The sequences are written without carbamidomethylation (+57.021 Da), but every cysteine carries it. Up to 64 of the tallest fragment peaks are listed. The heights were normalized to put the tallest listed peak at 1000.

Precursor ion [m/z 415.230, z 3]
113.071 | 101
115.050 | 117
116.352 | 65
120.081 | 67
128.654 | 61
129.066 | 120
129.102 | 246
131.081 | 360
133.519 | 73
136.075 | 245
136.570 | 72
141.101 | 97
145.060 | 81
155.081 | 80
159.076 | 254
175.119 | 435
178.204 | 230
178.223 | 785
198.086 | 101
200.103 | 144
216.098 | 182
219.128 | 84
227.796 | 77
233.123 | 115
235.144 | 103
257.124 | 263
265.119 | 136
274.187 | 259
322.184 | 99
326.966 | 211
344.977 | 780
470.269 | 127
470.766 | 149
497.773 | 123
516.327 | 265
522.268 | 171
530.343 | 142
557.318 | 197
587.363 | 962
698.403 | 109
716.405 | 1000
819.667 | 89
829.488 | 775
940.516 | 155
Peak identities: 175.119 is y1 | 274.187 is y2 | 516.327 is y3 | 587.363 is y4 | 716.405 is y5 | 829.488 is y6 | 159.076 is b2 | 216.098 is b3 | 940.516 is y7-NH3 | 470.269 is y7-H2O++ | 470.766 is y7-NH3++ | 198.086 is b3-H2O | 131.081 is a2 | 129.066 is int GA | 145.060 is int SG | 200.103 is int AQ | 257.124 is int GAQ
Matches: {"ASGAQLEAK[GG]VR": "99%"}
Modifications: a diglycine remnant of ubiquitin on K9 | From protein: Voltage-gated monoatomic cation channel TMEM109 (TMEM109, Q9BVC6) | Neutral mass: 1242.668 Da | Order taken from the database: A1-S2, A4-Q5

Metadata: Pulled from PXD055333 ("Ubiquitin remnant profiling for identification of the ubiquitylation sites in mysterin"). Source organism: Homo sapiens. Sample details: strain: HEK293T; material: cells; extract: K-ε-GG ubiquitin remnant peptide enrichment. The protease used was trypsin. Peptides were fragmented with HCD and the spectra were recorded on Orbitrap Fusion Lumos.